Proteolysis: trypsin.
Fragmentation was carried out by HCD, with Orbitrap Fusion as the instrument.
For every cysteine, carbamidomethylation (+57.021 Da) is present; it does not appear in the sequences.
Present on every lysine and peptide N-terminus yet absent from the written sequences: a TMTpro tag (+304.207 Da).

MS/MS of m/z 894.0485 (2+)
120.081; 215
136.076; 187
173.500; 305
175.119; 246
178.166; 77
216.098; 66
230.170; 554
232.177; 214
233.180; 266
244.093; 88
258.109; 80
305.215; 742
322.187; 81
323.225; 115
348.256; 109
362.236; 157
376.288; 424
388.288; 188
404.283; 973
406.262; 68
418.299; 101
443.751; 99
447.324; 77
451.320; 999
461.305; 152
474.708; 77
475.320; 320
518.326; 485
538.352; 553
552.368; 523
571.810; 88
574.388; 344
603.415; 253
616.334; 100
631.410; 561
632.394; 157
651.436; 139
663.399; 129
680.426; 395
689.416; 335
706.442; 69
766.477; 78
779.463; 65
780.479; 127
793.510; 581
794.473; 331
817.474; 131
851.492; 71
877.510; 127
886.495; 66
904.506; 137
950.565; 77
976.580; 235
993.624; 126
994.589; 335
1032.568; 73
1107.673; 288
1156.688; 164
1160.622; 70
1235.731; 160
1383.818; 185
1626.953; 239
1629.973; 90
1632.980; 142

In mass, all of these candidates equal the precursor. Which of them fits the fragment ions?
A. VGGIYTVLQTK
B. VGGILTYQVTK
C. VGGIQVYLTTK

A fits best.

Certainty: secure, 99%
Marked peaks:
| m/z | ion |
|---|---|
| 136.08 | immonium Y |
| 305.22 | whole tag |
| 376.29 | a1 |
| 404.28 | b1 |
| 451.32 | y1 |
| 461.31 | b2 |
| 518.33 | b3 |
| 552.37 | y2 |
| 603.42 | a4 |
| 631.41 | b4 |
| 663.40 | y3-17 |
| 680.43 | y3 |
| 766.48 | a5 |
| 793.51 | y4 |
| 794.47 | b5 |
| 877.51 | b6-18 |
| 976.58 | b7-18 |
| 993.62 | y6 |
| 994.59 | b7 |
| 1107.67 | b8 |
| 1156.69 | y7 |
| 1235.73 | b9 |
| 1383.82 | y10 |